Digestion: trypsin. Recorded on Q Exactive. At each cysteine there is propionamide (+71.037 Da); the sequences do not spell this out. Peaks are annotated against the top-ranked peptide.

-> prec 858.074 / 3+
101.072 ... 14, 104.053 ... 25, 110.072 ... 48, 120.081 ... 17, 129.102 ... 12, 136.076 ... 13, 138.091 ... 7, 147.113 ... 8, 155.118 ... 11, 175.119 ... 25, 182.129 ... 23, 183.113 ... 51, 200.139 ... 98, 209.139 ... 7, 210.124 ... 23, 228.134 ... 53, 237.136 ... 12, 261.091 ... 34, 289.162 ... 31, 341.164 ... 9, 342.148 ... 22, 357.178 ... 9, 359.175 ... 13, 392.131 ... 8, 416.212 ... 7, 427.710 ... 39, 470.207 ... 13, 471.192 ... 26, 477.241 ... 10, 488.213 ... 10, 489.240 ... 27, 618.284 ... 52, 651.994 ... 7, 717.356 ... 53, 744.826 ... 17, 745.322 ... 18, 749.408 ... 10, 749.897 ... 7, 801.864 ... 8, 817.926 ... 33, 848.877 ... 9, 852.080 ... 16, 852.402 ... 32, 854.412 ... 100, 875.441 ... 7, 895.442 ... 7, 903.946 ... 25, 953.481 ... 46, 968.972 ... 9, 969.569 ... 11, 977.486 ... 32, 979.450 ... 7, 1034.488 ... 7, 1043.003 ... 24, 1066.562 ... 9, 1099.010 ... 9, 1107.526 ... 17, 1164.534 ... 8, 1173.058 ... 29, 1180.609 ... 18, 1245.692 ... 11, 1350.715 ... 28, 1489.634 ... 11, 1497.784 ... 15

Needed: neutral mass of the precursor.
2571.200 Da; that is (m/z − 1.00728) times 3.

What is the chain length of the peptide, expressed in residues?
22 residues in total.

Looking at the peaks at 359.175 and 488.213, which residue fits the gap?
It works out to 129.038, which fits glutamate (E) (residue mass 129.043).

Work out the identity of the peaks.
{"y1": 175.119, "y2": 289.162, "y4": 489.240, "y5": 618.284, "y6": 717.356, "y7": 854.412, "y7^2": 427.710, "y8": 953.481, "y8^2": 477.241, "y9": 1066.562, "y10": 1180.609, "y12": 1350.715, "y13": 1497.784, "y14^2": 817.926, "y15^2": 875.441, "y16^2": 903.946, "y17^2": 977.486, "y18^2": 1043.003, "y19^2": 1107.526, "b2": 228.134, "b3": 359.175, "b4": 488.213, "y16-NH3^2": 895.442, "y18-NH3^2": 1034.488, "y19-NH3^2": 1099.010, "y20-NH3^2": 1164.534, "b2-H2O": 210.124, "b3-H2O": 341.164, "b3-NH3": 342.148, "b4-H2O": 470.207, "b4-NH3": 471.192, "b13-NH3": 1489.634, "b13-H2O^2": 744.826, "b13-NH3^2": 745.322, "b14-NH3^2": 801.864, "b17-H2O^2": 968.972, "a1": 101.072, "a2": 200.139, "precursor-NH3^3": 852.402, "internal VH-CO": 209.139, "internal VH": 237.136, "internal ME": 261.091, "internal MEM": 392.131, "imm. M": 104.053, "imm. H": 110.072, "imm. F": 120.081}

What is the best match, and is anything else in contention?
QVMEMFGDHFGLNIVHVEAENR
Confidence in the match: 0.99
Not ruled out: -

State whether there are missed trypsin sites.
The peptide contains none.

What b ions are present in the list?
b2, b3 and b4.

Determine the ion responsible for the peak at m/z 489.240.
Ion: y4. m/z: 489.240. Corresponds to the last 4 residues (AENR), charge 1+.

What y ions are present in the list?
y1, y2, y4, y5, y6, y7, y8, y9, y10, y12, y13, y14, y15, y16, y17, y18 and y19.